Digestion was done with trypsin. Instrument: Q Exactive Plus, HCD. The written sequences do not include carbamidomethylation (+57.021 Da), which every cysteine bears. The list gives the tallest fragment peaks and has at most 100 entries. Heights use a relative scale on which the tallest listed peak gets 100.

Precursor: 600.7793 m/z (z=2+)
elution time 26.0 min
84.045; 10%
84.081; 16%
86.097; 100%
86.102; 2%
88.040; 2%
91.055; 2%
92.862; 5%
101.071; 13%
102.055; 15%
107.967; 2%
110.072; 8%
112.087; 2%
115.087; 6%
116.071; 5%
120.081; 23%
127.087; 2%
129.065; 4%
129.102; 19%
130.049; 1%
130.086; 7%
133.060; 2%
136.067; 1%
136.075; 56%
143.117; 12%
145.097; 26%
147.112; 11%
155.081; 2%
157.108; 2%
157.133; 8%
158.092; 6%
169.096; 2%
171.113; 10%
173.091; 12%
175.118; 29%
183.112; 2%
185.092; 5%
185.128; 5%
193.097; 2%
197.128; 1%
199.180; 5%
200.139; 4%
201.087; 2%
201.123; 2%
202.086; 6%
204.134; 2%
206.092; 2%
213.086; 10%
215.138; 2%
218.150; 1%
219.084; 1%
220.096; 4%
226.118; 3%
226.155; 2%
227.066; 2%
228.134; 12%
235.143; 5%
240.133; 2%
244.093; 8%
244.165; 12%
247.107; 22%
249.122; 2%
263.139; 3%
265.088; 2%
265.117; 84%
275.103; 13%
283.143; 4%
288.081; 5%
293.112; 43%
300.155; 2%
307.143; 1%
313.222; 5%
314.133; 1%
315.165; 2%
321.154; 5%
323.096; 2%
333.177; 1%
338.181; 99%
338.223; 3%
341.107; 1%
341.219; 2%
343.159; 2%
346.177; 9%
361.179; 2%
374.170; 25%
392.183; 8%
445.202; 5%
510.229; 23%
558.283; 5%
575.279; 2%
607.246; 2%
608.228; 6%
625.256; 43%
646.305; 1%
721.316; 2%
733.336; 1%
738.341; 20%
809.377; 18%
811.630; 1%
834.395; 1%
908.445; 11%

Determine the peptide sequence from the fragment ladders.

Precursor neutral mass is 1199.544 Da (m/z 600.7793, charge state 2+).

The y-ion series, read from the C-terminus, with a start of 19.018 (water plus a proton):
y1 175.118: +156.100 = R
y2 338.181: +163.063 = Y
y4 510.229: +172.048 = possibly D + G (order not shown)
y5 625.256: +115.027 = tentatively D
y6 738.341: +113.085 = L/I
y7 809.377: +71.036 = A
y8 908.445: +99.068 = V
From the last y ion to the whole peptide (MH+): 292.11 = possibly E + Y (order not shown)

b fragments, read from the N-terminus, starting with one proton (1.007):
b2 293.112: +292.105 = possibly E + Y (order not shown)
b3 392.183: +99.071 = V

Together the steps give [292.105]VAL[115.027][172.048]YR, with each open stretch written as its mass. L = Leu or Ile.

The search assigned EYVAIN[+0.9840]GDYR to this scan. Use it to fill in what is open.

Gap 292.105 -> EY (292.106)
Gap 115.027 -> N[+0.9840] (115.027)
Gap 172.048 -> GD (172.048)
The peptide's calculated mass is 1199.546 Da.

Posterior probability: 99%
Explained peaks:
| m/z | ion |
|---|---|
| 175.118 | y(1) |
| 338.181 | y(2) |
| 510.229 | y(4) |
| 625.256 | y(5) |
| 738.341 | y(6) |
| 809.377 | y(7) |
| 908.445 | y(8) |
| 293.112 | b(2) |
| 392.183 | b(3) |
| 157.108 | y(1)-H2O |
| 158.092 | y(1)-NH3 |
| 321.154 | y(2)-NH3 |
| 607.246 | y(5)-H2O |
| 608.228 | y(5)-NH3 |
| 721.316 | y(6)-NH3 |
| 275.103 | b(2)-H2O |
| 374.170 | b(3)-H2O |
| 445.202 | b(4)-H2O |
| 102.055 | a(1) |
| 265.117 | a(2) |
| 143.117 | int(VA-CO) |
| 157.133 | int(AI-CO) |
| 171.113 | int(VA) |
| 185.128 | int(AI) |
| 235.143 | int(YV-CO) |
| 263.139 | int(YV) |
| 288.081 | int(N[+0.9840]GD) |
| 300.155 | int(AIN[+0.9840]) |
| 84.045 | immonium E-H2O |
| 86.097 | immonium L/I |
| 88.040 | immonium D |
| 112.087 | immonium R-NH3 |
| 136.075 | immonium Y |